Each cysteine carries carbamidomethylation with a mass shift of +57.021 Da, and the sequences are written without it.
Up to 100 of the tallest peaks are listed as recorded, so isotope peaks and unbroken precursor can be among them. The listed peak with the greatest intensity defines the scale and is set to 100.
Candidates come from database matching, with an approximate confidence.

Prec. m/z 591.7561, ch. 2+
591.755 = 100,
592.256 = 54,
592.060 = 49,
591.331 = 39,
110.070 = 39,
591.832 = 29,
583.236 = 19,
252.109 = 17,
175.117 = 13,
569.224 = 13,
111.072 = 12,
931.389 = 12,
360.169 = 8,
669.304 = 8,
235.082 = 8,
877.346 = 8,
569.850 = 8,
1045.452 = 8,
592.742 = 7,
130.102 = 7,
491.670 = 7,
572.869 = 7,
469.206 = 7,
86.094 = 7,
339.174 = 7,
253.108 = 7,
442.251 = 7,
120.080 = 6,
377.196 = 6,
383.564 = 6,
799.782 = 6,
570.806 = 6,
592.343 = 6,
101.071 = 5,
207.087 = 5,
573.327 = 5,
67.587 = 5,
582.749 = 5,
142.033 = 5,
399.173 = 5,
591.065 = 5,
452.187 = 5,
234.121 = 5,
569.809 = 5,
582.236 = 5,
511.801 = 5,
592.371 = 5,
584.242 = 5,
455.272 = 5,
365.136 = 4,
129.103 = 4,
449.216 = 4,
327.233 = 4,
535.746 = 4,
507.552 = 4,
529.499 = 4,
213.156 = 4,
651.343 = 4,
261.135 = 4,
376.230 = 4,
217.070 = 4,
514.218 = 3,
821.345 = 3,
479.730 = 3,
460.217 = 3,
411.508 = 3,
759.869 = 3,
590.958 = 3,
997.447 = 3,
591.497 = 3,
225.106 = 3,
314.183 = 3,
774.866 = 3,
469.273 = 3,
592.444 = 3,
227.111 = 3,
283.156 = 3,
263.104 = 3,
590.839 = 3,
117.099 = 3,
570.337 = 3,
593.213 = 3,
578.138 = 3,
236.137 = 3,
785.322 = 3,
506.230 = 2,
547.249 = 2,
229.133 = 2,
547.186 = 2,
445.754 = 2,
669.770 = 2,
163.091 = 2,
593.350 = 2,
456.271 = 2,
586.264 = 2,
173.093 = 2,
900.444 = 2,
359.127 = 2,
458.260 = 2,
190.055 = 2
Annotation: 175.12 [y1], 669.30 [y5], 931.39 [y7], 1045.45 [y8], 252.11 [b2], 399.17 [b3], 253.11 [y4-NH3++], 514.22 [y8-H2O++], 235.08 [b2-NH3], 582.75 [p-H2O++], 583.24 [p-NH3++], 591.76 [p++], 110.07 [imm(H)], 120.08 [imm(F)], 592.26 [p++ isotope]
Potential peptides:
#1 HNFDFEAM(+15.99)R (99%)
Formula: C51H71N15O16S
Theoretical neutral mass: 1181.4924 Da
Explained intensity: 39%
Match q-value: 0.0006
Protein match: Copper-containing nitrite reductase (aniA, I3R6L2)
Protein positions: 221-229
Organism: Haloferax mediterranei
Neutral mass: 1181.498 Da

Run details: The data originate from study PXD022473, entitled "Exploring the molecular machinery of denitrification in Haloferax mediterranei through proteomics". Sampled organism(s): Haloferax mediterranei ATCC 33500. Sample conditions: strain: R-4 (ATCC 33500); material: membrane fraction (detergent micelles); genotype: wild type; treatment: anaerobic with 50 mM nitrate (denitrifying); time: 6 days anaerobic incubation; medium: 20% salt water with 0.5% yeast extract; extract: Triton X-100 solubilised membrane proteins; method: reversed-phase peptide LC, positive ESI QTOF, Auto MS/MS. Proteins were digested with trypsin. The peptide ions were fragmented by CID.